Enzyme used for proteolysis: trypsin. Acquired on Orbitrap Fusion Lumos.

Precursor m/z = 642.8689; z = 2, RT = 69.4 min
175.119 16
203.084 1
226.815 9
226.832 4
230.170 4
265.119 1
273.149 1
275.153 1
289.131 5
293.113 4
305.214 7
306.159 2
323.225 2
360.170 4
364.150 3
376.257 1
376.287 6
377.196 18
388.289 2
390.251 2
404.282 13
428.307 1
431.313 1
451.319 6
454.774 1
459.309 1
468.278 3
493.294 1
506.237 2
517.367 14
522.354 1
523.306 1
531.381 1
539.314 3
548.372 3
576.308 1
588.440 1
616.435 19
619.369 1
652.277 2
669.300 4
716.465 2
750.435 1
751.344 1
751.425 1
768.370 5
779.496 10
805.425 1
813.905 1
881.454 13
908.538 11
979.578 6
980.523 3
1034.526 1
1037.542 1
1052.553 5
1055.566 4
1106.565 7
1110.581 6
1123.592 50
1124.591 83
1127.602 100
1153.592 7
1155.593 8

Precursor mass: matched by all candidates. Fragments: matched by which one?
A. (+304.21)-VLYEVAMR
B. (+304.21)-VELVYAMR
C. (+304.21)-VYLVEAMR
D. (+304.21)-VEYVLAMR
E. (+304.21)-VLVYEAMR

Select E ((+304.21)-VLVYEAMR). The number of matched b and y ions is 9 for A, 7 for B, 9 for C, 7 for D and 13 for E.

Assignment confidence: 0.99
Fragment annotation:
  175.12 y1
  306.16 y2
  377.20 y3
  506.24 y4
  669.30 y5
  768.37 y6
  881.45 y7
  404.28 b1
  517.37 b2
  616.44 b3
  779.50 b4
  908.54 b5
  979.58 b6
  289.13 y2-NH3
  360.17 y3-NH3
  652.28 y5-NH3
  751.34 y6-NH3
  376.29 a1
  588.44 a3
  364.15 internal-YEA
  305.21 intact tag